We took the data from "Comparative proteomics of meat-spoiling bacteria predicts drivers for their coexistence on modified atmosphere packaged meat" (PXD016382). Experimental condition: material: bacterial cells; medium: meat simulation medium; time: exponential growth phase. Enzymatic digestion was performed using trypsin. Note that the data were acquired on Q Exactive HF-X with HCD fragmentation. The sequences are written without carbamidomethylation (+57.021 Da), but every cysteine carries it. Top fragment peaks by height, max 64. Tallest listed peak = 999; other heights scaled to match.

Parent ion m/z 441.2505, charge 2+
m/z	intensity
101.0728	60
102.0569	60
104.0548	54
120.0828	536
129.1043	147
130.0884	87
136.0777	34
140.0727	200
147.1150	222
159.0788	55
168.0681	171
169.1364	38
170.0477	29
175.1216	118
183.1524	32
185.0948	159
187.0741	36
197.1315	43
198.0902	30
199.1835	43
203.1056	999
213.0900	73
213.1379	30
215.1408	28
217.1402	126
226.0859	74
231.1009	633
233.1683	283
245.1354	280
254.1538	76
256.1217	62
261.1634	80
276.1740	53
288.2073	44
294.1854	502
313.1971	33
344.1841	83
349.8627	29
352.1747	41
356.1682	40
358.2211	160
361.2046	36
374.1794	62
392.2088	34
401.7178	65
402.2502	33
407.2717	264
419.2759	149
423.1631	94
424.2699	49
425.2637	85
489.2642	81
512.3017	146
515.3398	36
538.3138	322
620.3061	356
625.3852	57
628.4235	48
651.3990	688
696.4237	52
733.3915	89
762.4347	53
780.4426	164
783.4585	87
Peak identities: 203.1056 -> a2, 651.3990 -> y5, 231.1009 -> b2, 120.0828 -> Imm-F, 294.1854 -> y2, 538.3138 -> y4, 233.1683 -> internal LF-CO, 245.1354 -> internal IM, 407.2717 -> y3, 147.1150 -> y1, 780.4426 -> y6, 358.2211 -> internal IML, 129.1043 -> y1-H2O, 217.1402 -> internal IM-CO, 130.0884 -> y1-NH3, 344.1841 -> b3, 261.1634 -> internal LF, 213.0900 -> b2-H2O, 374.1794 -> internal EIM, 102.0569 -> Imm-E, 104.0548 -> Imm-M, 276.1740 -> y2-H2O, 762.4347 -> y6-H2O, 356.1682 -> internal EIM-H2O, 392.2088 -> internal MLF
Peptide call: TEIMLFK
P(correct): 0.99
Formula: C41H68N8O11S
Calculated monoisotopic mass: 880.4728 Da
Mass error: +15.4 ppm
Explained intensity: 67%
Cleavages seen: 6 of 6
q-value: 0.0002
Taxon: Brochothrix thermosphacta
Precursor neutral mass: 880.486 Da